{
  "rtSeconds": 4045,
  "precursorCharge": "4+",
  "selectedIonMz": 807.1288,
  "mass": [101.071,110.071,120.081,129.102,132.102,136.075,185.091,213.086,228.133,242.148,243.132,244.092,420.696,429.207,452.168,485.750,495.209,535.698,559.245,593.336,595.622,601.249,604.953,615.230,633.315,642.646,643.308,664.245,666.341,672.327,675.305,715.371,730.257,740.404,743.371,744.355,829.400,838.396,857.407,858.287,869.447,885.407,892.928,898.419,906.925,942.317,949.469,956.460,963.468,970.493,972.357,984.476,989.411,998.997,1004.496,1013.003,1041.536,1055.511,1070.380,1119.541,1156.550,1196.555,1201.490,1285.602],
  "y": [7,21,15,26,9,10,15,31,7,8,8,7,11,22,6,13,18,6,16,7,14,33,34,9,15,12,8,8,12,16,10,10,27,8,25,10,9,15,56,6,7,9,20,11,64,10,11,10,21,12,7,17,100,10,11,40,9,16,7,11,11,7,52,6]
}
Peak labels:
  132.102 y1
  675.305 y5
  989.411 y8
  495.209 y8++
  1201.490 y10
  601.249 y10++
  559.245 b5
  672.327 b6
  743.371 b7
  857.407 b8
  429.207 b8++
  970.493 b9
  485.750 b9++
  1041.536 b10
  1156.550 b11
  1285.602 b12
  643.308 b12++
  838.396 b15++
  906.925 b16++
  604.953 b16+++
  963.468 b17++
  642.646 b17+++
  1013.003 b18++
  242.148 y2-H2O
  243.132 y2-NH3
  420.696 b8-NH3++
  898.419 b16-NH3++
  1004.496 b18-NH3++
  715.371 a7
  185.091 internal-PD-CO
  213.086 internal-PD
  228.133 internal-NL
  244.092 internal-DQ
  452.168 internal-PGC(cam)H
  615.230 internal-PGC(cam)HY
  664.245 internal-PDPGC(cam)H
  730.257 internal-PGC(cam)HYD
  101.071 Imm-Q
  110.071 Imm-H
  120.081 Imm-F
  136.075 Imm-Y
Sequence: TGREDIANLADEFKDHLVPDPGC(cam)HYDQL
How sure: 99%
PTMs: carbamidomethylation on C23; Formula: C139H209N39O48S; Calculated monoisotopic mass: 3224.4833 Da; Error: +0.9 ppm; From protein: Aconitate hydratase, mitochondrial (ACO2, Q99798); Residues whose order the peaks leave open: T1-D5, F13-D15, P19-D20, P21-C23, H24-Q27

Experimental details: The material is from Homo sapiens. The sample: material: ejaculated spermatozoa. Fragmentation type: HCD.